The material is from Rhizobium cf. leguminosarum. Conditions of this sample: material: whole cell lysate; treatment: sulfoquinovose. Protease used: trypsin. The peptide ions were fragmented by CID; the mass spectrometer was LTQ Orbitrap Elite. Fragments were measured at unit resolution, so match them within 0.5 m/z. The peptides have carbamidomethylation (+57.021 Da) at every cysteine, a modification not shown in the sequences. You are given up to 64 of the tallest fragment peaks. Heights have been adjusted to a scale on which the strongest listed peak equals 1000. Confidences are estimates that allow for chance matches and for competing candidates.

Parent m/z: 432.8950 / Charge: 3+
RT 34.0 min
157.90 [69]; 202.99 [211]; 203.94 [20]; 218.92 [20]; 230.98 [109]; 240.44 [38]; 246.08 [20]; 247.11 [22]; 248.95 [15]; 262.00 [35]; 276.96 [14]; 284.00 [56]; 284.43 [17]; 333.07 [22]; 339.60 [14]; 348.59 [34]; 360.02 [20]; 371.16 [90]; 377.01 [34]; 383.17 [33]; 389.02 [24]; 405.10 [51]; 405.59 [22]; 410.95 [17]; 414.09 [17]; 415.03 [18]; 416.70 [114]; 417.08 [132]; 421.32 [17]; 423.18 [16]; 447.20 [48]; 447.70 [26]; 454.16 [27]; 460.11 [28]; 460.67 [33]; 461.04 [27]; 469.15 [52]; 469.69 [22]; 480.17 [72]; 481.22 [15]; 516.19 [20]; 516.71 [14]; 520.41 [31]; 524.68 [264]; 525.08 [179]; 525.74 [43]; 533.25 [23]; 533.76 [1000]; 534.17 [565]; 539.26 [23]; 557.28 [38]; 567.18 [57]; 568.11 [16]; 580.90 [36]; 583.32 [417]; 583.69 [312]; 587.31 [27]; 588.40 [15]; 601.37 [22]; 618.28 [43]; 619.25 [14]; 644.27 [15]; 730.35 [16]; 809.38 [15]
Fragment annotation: 246.08 [y2], 383.17 [y3], 454.16 [y4], 533.76 [y9++], 583.32 [y10++], 230.98 [b2], 360.02 [b3], 601.37 [b5], 524.68 [y9-H2O++], 202.99 [a2]
Call: MVEQLELAHAR (confident)
PTMs: none
Chemical formula: C55H93N17O17S
Monoisotopic mass: 1295.6656 Da
Mass error: -1.9 ppm
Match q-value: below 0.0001
Neutral mass: 1295.663 Da